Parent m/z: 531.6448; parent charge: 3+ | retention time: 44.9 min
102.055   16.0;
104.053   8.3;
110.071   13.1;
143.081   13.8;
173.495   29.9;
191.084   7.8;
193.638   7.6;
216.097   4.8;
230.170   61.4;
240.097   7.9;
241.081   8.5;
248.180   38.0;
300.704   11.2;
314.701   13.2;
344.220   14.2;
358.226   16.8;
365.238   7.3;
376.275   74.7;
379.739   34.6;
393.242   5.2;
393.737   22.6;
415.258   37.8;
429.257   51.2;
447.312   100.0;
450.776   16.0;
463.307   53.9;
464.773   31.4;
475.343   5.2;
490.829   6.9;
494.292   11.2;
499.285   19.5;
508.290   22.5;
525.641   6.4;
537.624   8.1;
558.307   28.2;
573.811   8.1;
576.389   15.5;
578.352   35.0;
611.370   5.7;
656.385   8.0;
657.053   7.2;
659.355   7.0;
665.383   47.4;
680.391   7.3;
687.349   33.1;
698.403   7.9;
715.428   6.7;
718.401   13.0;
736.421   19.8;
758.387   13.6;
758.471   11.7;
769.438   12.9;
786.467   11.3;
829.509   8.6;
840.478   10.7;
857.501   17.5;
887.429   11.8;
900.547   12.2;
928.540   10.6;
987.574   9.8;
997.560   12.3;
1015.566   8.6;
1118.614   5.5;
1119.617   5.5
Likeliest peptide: [TMT6plex]-RLESAAASMAK[TMT6plex] [almost certain]
Mods: a TMT 6/10/11-plex tag on the N-terminus and a TMT 6/10/11-plex tag on K11
Theoretical neutral mass: 1591.9122 Da
Error: +0.3 ppm
Matched intensity: 59%
Backbone bonds with an ion: 9 of 10
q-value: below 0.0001
Protein's organism: Sus scrofa
Neutral mass: 1591.913 Da
Residues whose order the peaks leave open: L2-E3
Assignments: 102.06 [Imm-E] | 104.05 [Imm-M] | 143.08 [internal-AA] | 193.64 [b1++] | 230.17 [tag ion] | 314.70 [b3++] | 376.28 [y1] | 393.74 [b5++] | 429.26 [b6++] | 447.31 [y2] | 464.77 [b7++] | 499.29 [b8-H2O++] | 508.29 [b8++] | 525.64 [precursor-H2O+++] | 573.81 [b9++] | 578.35 [y3] | 611.37 [b3-NH3] | 665.38 [y4] | 698.40 [b4-NH3] | 715.43 [b4] | 736.42 [y5] | 758.47 [a5] | 769.44 [b5-NH3] | 786.47 [b5] | 829.51 [a6] | 840.48 [b6-NH3] | 857.50 [b6] | 900.55 [a7] | 928.54 [b7] | 987.57 [a8] | 997.56 [b8-H2O] | 1015.57 [b8]
Likely co-fragmented peptide: [TMT6plex]-QAEEAEEQANTNLSK[TMT6plex], charge 4, m/z 530.78; its peaks: 463.31 [y2] | 558.31 [b3] | 576.39 [y3] | 687.35 [b4] | 758.39 [b5] | 887.43 [b6]

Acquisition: Source organism: Sus scrofa domesticus. Sample details: strain: Large White; material: myocardial tissue. Digestion enzyme: trypsin. Instrument: Orbitrap Fusion (fragmentation by HCD).